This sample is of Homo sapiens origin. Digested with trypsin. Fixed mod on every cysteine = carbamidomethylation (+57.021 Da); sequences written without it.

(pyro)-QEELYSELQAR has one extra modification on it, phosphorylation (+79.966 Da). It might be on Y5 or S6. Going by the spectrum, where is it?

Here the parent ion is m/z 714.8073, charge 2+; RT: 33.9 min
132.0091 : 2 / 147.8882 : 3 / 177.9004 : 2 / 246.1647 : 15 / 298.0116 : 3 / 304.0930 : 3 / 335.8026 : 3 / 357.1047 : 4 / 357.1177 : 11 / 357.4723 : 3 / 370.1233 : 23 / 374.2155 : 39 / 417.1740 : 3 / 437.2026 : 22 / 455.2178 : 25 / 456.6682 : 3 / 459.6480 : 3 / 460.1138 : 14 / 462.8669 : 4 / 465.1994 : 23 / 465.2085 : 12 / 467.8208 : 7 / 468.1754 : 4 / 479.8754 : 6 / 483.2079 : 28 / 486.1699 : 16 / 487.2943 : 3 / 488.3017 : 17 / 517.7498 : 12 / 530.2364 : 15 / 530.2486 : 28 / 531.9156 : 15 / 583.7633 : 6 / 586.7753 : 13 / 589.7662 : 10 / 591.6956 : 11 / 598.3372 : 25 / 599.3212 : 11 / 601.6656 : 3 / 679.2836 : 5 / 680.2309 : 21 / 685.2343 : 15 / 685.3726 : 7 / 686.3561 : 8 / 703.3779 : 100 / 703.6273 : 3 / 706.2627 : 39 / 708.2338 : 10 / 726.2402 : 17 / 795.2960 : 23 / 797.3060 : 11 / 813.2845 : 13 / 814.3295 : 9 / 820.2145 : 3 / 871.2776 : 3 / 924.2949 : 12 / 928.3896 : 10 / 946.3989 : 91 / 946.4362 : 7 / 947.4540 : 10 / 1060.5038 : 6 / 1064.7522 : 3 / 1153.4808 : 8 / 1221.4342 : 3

Y5 bears the modification, and the peptide is (pyro)-QEELY(ph)SELQAR. The ions y6 at 703.3779 and b5 at 726.2402 fit Y5 and not S6.

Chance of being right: 99%
Peak labels: 370.1233 -> b3; 374.2155 -> y3; 455.2178 -> a4; 460.1138 -> int Y(ph)SE; 465.1994 -> b4-H2O; 483.2079 -> b4; 487.2943 -> y4; 530.2486 -> y8^2; 598.3372 -> y5-H2O; 599.3212 -> y5-NH3; 685.3726 -> y6-H2O; 686.3561 -> y6-NH3; 703.3779 -> y6; 708.2338 -> b5-H2O; 726.2402 -> b5; 813.2845 -> b6; 924.2949 -> b7-H2O; 928.3896 -> y7-H2O; 946.3989 -> y7